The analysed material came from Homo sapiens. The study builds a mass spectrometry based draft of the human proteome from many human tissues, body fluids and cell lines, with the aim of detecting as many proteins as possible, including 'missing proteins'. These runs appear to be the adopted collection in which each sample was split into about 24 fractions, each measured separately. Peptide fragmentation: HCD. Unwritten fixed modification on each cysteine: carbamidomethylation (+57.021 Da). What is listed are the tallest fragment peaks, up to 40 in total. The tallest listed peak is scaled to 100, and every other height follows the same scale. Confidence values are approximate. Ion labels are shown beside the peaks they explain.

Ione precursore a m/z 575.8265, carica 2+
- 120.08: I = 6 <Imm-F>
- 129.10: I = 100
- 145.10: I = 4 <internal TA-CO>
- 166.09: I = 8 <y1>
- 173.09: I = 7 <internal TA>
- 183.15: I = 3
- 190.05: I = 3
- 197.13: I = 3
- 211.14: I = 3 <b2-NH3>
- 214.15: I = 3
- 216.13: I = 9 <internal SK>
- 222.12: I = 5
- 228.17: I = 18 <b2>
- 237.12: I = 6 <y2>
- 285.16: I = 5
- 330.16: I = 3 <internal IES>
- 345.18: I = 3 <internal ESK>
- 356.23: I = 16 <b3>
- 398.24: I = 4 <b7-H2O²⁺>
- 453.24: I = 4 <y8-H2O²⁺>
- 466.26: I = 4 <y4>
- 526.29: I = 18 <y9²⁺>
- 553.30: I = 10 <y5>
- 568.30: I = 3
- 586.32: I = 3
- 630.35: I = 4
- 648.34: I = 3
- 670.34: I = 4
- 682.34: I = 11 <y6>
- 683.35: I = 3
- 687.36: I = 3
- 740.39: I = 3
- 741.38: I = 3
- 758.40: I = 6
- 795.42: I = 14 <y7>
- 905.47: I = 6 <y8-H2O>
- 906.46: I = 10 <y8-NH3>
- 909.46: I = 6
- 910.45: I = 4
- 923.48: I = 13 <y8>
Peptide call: VKQIESKTAF
Confidence: 99%
Matched intensity: 51% | Order not shown by the fragments: K7-T8